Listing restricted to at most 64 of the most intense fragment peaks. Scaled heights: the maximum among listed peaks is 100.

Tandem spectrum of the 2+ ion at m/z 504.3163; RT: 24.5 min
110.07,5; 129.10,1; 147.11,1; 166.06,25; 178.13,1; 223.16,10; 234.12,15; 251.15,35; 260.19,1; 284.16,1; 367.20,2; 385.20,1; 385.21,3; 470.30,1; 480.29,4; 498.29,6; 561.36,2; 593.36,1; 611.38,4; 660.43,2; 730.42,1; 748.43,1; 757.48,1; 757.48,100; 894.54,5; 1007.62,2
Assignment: IHPVSTIIK [99%]
Modified residues: none
Intensity explained: 75%
Cleavages seen: 6 of 8
Neutral mass: 1006.618 Da
Fragment assignments: immonium H 110.07, y_1-H2O 129.10, y_1 147.11, a_2 223.16, b_2 251.15, y_2 260.19, internal PVSTI 498.29, y_5 561.36, internal PVSTII 611.38, y_6 660.43, b_7-H2O 730.42, b_7 748.43, y_7 757.48, y_8 894.54

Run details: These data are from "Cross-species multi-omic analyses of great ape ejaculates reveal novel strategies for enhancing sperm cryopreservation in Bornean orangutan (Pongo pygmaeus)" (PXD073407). Species listed for the study: Pan troglodytes and Pongo pygmaeus. Sample details: material: sperm cells. For digestion, trypsin was used. Instrument for these spectra: Orbitrap Fusion.